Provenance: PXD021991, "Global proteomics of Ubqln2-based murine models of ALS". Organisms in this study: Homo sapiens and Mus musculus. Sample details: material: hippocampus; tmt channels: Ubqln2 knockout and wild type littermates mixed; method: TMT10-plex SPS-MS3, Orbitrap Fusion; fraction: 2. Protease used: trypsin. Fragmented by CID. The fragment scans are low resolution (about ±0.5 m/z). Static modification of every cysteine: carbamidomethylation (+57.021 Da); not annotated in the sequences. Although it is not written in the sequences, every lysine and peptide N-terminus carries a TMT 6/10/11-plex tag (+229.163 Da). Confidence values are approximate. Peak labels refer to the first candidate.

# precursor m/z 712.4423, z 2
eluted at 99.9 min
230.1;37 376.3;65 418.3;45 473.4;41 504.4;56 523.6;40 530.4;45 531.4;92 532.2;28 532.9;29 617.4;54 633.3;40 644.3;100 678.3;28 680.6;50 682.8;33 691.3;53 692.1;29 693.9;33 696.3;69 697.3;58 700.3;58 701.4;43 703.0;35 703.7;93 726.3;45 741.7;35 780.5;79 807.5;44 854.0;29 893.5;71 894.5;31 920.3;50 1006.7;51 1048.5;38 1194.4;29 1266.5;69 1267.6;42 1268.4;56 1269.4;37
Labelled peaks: 376.3 y1; 418.3 b2; 504.4 y2; 531.4 b3; 532.2 b3 M+1; 617.4 y3; 644.3 b4; 703.7 p-H2O^2; 780.5 y4; 807.5 b5; 893.5 y5; 894.5 y5 M+1; 1006.7 y6; 1048.5 b7
Assignment: GMILYLQK
Conf.: 99%
Next best: none
Calculated mass: 1422.8674 Da
Precursor mass error: +1.8 ppm
Matched intensity: 43%
Backbone bonds with an ion: 6 of 7
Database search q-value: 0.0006
Neutral mass: 1422.870 Da